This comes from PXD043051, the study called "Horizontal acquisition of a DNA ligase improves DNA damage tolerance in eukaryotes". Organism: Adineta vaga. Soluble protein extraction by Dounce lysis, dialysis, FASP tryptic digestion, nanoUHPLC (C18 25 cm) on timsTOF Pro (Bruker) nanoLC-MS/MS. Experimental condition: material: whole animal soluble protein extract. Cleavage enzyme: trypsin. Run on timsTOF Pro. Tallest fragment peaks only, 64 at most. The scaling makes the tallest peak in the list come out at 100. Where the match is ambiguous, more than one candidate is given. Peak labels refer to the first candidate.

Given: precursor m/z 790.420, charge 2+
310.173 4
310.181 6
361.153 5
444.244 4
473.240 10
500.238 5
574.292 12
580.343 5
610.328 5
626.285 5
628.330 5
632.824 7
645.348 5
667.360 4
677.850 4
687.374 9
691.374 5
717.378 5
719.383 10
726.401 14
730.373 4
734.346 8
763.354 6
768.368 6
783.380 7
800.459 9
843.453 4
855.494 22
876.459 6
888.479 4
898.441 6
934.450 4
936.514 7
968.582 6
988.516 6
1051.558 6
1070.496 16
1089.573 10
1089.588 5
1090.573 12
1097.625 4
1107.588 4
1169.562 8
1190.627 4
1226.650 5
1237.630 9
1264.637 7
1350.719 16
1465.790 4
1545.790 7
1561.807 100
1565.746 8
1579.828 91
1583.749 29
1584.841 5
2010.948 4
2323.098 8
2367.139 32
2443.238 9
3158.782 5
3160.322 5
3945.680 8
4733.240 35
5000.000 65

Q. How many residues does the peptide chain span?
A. Peptide length = 12 residues.

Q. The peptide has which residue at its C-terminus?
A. Lysine [K].

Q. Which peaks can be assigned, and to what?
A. 310.173 y2; 473.240 y3; 574.292 y4; 687.374 y5; 800.459 y6; 1051.558 y8; 1237.630 y9; 1350.719 y10; 726.401 y11++; 1107.588 b9; 717.378 b11++; 610.328 y9-H2O++; 667.360 y10-NH3++; 626.285 b5-NH3; 763.354 b6-NH3; 1089.588 b9-H2O; 1090.573 b9-NH3; 1579.828 p

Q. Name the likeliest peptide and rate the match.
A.
1. QTLWNHLLTYYK	near certain

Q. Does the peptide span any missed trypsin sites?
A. The peptide contains none.

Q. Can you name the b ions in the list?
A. b9 and b11.

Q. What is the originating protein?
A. Upf1 domain-containing protein (XAT740_LOCUS13980, A0A814HU83, Adineta ricciae), residues 867 to 878; the same sequence is also encoded elsewhere (other genes: 2).

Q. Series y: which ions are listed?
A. y2, y3, y4, y5, y6, y8, y9, y10 and y11.